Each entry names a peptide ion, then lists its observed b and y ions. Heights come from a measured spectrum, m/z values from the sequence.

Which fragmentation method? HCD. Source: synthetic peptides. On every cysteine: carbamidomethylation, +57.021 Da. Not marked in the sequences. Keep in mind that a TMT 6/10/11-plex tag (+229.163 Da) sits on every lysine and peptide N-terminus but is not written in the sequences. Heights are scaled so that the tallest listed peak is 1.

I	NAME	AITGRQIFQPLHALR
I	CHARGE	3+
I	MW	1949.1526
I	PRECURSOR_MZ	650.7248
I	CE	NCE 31
Product m/z,I,label
175.119,1.00,y(1)
301.207,0.11,b(1)
353.722,0.11,y(6)(2+)
364.734,0.44,b(5)(2+)
428.764,0.11,b(6)(2+)
622.869,0.44,b(9)(2+)
671.396,0.11,b(10)(2+)
706.436,0.67,y(6)
727.938,0.44,b(11)(2+)
768.942,0.11,y(13)(2+)
796.467,0.33,b(12)(2+)
825.484,0.22,y(14)(2+)
831.986,0.56,b(13)(2+)
834.494,0.22,y(7)
888.528,0.67,b(14)(2+)
981.563,0.22,y(8)
1094.647,0.11,y(9)
1222.705,0.11,y(10)
END

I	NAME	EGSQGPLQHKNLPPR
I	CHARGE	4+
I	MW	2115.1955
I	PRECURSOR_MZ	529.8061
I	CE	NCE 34
Product m/z,I,label
175.119,0.16,y(1)
272.172,0.03,y(2)
359.213,0.04,b(1)
364.228,0.11,y(7)(3+)
369.224,0.32,y(3)
406.914,0.03,y(8)(3+)
416.234,0.06,b(2)
476.959,0.23,y(10)(3+)
477.308,0.53,y(6)(2+)
482.309,0.05,y(4)
495.967,0.16,y(11)(3+)
503.266,0.20,b(3)
507.624,0.19,b(10)(3+)
545.639,0.16,b(11)(3+)
545.838,1.00,y(7)(2+)
582.304,0.07,b(9)(2+)
583.333,0.17,b(12)(3+)
586.671,0.03,y(14)(3+)
596.352,0.16,y(5)
609.867,0.52,y(8)(2+)
631.325,0.18,b(4)
666.409,0.27,y(9)(2+)
688.346,0.59,b(5)
714.935,0.21,y(10)(2+)
743.446,0.22,y(11)(2+)
898.483,0.08,b(7)
1026.542,0.07,b(8)
END

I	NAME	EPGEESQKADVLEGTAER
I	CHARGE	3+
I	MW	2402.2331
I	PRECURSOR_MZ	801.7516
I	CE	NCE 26
Product m/z,I,label
175.119,0.28,y(1)
359.213,0.82,b(1)
533.268,0.29,y(5)
642.330,0.07,b(4)
672.364,0.20,b(8)(2+)
707.883,0.16,b(9)(2+)
709.396,0.07,y(11)(2+)
765.396,1.00,b(10)(2+)
771.372,0.15,b(5)
775.394,0.12,y(7)
814.930,0.21,b(11)(2+)
816.941,0.20,y(13)(2+)
871.472,0.15,b(12)(2+)
874.463,0.40,y(8)
881.463,0.17,y(14)(2+)
935.994,0.36,b(13)(2+)
964.504,0.07,b(14)(2+)
1023.021,0.90,y(17)(2+)
1115.068,0.27,b(17)(2+)
END